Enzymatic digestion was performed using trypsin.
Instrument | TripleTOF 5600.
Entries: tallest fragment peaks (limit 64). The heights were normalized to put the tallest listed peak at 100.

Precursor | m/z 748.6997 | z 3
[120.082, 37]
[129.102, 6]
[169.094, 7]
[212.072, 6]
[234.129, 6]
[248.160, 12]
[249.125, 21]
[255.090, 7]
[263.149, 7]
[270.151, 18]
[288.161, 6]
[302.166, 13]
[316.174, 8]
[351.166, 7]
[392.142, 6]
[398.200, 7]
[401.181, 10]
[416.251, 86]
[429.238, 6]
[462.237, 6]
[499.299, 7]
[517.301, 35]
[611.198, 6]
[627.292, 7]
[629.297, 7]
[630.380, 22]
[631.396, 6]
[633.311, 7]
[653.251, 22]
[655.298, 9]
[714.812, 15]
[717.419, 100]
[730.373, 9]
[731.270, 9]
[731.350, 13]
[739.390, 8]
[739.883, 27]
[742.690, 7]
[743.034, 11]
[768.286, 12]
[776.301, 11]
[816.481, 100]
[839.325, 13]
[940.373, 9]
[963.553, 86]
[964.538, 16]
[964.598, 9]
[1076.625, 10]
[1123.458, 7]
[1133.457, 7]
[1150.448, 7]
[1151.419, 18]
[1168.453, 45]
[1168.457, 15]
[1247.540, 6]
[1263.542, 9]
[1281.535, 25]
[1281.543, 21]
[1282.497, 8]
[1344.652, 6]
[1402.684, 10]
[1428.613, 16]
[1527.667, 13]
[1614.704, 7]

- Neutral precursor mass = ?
  2243.077 Da [(m/z − 1.00728) × 3].

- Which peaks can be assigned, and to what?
  248.160 = y2; 416.251 = y4; 517.301 = y5; 630.380 = y6; 717.419 = y7; 816.481 = y8; 963.553 = y9; 1076.625 = y10; 392.142 = b3; 653.251 = b5; 768.286 = b6; 839.325 = b7; 940.373 = b8; 1168.453 = b10; 1281.535 = b11; 1428.613 = b12; 1527.667 = b13; 1614.704 = b14; 129.102 = y1-H2O; 302.166 = y3-NH3; 1150.448 = b10-H2O; 1151.419 = b10-NH3; 1263.542 = b11-H2O; 249.125 = a2; 742.690 = parent-H2O+++; 743.034 = parent-NH3+++; 120.082 = Imm-F

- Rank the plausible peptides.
  * FEDNFDATNNLFVSITPATK (near certain, 99%)

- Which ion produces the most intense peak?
  The ion observed at m/z 816.481 is y8. It represents the last 8 residues (VSITPATK), charge 1+.